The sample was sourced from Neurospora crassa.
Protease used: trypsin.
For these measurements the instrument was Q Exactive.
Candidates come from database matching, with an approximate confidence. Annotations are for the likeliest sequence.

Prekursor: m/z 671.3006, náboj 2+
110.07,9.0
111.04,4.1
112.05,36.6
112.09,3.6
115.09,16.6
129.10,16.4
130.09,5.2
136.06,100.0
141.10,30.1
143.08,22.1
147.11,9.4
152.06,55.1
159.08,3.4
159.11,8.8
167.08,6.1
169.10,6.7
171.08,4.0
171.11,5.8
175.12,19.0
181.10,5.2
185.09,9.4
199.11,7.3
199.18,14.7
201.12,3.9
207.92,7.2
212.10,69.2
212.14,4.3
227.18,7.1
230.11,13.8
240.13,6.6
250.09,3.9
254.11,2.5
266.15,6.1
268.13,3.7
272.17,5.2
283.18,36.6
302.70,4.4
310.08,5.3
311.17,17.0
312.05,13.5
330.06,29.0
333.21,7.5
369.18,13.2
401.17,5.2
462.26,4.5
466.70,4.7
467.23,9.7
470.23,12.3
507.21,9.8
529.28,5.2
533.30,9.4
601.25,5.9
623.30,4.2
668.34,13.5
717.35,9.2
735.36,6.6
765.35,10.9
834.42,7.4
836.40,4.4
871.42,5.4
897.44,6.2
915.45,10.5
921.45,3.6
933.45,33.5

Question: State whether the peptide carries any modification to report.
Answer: Yes, the peptide bears phosphorylation on S3.

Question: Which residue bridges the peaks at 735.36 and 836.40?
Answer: The residue matching the gap of 101.04 is threonine (T), residue mass 101.05.

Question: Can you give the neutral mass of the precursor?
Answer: 1340.587 Da = 2 × (m/z − 1.00728).

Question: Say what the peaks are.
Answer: y1+ = 147.11, y3+ = 333.21, y4+ = 462.26, y5+ = 533.30, y7+ = 735.36, y8+ = 836.40, y9+ = 933.45, y9++ = 467.23, b2+ = 143.08, b3+ = 310.08, y1-H2O+ = 129.10, y1-NH3+ = 130.09, y7-H2O+ = 717.35, y9-H2O+ = 915.45, b3-H3PO4+ = 212.10, b4-H3PO4+ = 311.17, a2+ = 115.09, internal-PTSD = 401.17, internal-PTSDAE = 601.25

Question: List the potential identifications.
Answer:
1) AAS[+79.9663]VPTSDAESVK - very strong

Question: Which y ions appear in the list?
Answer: y1, y3, y4, y5, y7, y8 and y9.